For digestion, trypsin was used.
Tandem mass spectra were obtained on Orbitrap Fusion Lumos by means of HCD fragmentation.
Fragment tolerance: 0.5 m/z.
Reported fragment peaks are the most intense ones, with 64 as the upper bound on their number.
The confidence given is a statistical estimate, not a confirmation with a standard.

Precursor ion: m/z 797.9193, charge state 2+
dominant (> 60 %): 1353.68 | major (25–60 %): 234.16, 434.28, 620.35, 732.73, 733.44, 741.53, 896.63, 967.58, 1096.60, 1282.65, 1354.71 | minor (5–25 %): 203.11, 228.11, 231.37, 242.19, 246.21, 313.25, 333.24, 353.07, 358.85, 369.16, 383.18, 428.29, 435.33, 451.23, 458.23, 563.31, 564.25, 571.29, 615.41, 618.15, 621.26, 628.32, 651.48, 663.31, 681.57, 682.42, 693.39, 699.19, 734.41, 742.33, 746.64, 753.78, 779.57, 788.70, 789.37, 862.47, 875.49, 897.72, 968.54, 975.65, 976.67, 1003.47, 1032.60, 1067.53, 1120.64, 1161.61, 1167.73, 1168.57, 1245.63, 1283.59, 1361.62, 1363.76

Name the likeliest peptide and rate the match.
LKADAEAYLGETVSK
Conf.: 99%

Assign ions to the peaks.
234.16 y_2 +SK | 333.24 y_3 +V | 434.28 y_4 +T | 563.31 y_5 +E | 620.35 y_6 +G | 733.44 y_7 +L | 896.63 y_8 +Y | 967.58 y_9 +A | 1096.60 y_10 +E | 1167.73 y_11 +A | 1282.65 y_12 +D | 1353.68 y_13 +A | 741.53 y_14 2+ +K | 242.19 b_2 +LK | 313.25 b_3 +A | 428.29 b_4 +D | 628.32 b_6 +AE | 862.47 b_8 +AY | 975.65 b_9 +L | 1032.60 b_10 +G | 1161.61 b_11 +E | 1361.62 b_13 +TV | 682.42 b_7-NH3 | 1245.63 b_12-NH3 | 435.33 y_4 iso1 | 621.26 y_6 iso1 | 734.41 y_7 iso1 | 897.72 y_8 iso1 | 968.54 y_9 iso1 | 976.67 b_9 iso1 | 1168.57 y_11 iso1 | 1283.59 y_12 iso1 | 1354.71 y_13 iso1

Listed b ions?
b2, b3, b4, b6, b8, b9, b10, b11 and b13.

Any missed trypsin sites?
1, located after K2.

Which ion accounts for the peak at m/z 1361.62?
The ion observed at m/z 1361.62 is b_13. It represents the first 13 residues (LKADAEAYLGETV), charge 1+.